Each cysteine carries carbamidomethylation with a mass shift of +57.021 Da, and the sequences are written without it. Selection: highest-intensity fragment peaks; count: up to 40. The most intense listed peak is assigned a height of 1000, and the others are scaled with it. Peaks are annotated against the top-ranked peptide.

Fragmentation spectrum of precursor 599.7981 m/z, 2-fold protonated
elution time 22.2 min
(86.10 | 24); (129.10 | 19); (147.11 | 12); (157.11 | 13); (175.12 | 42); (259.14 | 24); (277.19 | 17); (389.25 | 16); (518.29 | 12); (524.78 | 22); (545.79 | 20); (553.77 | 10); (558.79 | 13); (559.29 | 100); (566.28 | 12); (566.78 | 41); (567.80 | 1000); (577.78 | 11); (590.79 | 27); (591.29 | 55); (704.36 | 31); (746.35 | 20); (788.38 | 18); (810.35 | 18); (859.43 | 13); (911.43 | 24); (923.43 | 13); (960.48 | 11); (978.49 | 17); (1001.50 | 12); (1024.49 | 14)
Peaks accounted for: 175.12 [y1 +R], 389.25 [y3 +IT], 518.29 [y4 +E], 810.35 [b6], 923.43 [b7 +I], 1024.49 [b8 +T], 157.11 [y1-H2O], 259.14 [y2-NH3], 978.49 [y8-CH4SO], 746.35 [b6-CH4SO], 859.43 [b7-CH4SO], 960.48 [b8-CH4SO], 567.80 [parent-CH4SO++], 590.79 [parent-H2O++], 591.29 [parent-NH3++], 86.10 [immonium L/I]
Likeliest peptide: RFTM(+15.99)EEITR (90%)
Elemental formula: C50H83N15O17S
Precursor mass error: +0.4 ppm
Intensity explained: 79%
Cleavages seen: 4 of 8
Residues the ladder does not order: R1-E5

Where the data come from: Derived from Prevotella intermedia ATCC 25611 = DSM 20706. Sample details: strain: ATCC 25611. enzyme=trypsin. The spectra were recorded on Orbitrap Fusion Lumos.